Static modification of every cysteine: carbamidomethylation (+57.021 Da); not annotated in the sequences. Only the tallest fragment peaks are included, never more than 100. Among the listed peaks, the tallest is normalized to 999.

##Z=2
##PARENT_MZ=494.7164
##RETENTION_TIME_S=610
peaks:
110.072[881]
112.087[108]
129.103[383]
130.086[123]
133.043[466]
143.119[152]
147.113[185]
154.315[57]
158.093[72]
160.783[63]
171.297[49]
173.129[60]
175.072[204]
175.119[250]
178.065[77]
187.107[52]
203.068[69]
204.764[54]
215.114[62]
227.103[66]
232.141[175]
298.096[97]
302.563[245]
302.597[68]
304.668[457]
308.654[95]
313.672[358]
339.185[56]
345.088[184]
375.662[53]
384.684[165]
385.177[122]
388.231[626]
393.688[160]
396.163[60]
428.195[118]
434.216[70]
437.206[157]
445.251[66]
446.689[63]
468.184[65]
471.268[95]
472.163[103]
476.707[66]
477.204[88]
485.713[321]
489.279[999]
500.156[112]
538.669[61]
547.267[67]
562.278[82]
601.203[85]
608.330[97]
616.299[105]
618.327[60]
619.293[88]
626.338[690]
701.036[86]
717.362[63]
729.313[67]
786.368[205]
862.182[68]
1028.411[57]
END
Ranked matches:
* DSCHTGVGR [99%]
Modifications: only the fixed ones | Elemental formula: C37H61N15O15S | Error: -1.0 ppm | Matched intensity: 70% | Backbone bonds with an ion: 7 of 8 | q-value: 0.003 | Protein match: Transferrin-like domain-containing protein (GEV33_008718, A0A8J6LC27) | Taxon: Tenebrio molitor | Specificity: one end was not made by the enzyme | Order not fixed by the main ion series: G6-V7
Peak assignments: 110.072 immonium H; 112.087 immonium R-NH3; 133.043 immonium C(cam); 158.093 y1-NH3; 175.072 a2; 175.119 y1; 203.068 b2; 215.114 y2-NH3; 232.141 y2; 298.096 CH internal; 304.668 y6-H2O++; 313.672 y6++; 345.088 b3-H2O; 384.684 y7-H2O++; 385.177 y7-NH3++; 388.231 y4; 393.688 y7++; 428.195 y8-H2O++; 437.206 y8++; 471.268 y5-H2O; 472.163 a4; 485.713 p-H2O++; 489.279 y5; 500.156 b4; 601.203 b5; 608.330 y6-H2O; 626.338 y6; 786.368 y7

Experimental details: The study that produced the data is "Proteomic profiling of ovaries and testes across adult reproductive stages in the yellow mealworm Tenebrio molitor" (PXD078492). The sample was taken from Tenebrio molitor. Enzyme: trypsin. Precursors were fragmented using HCD; instrument: Q Exactive HF.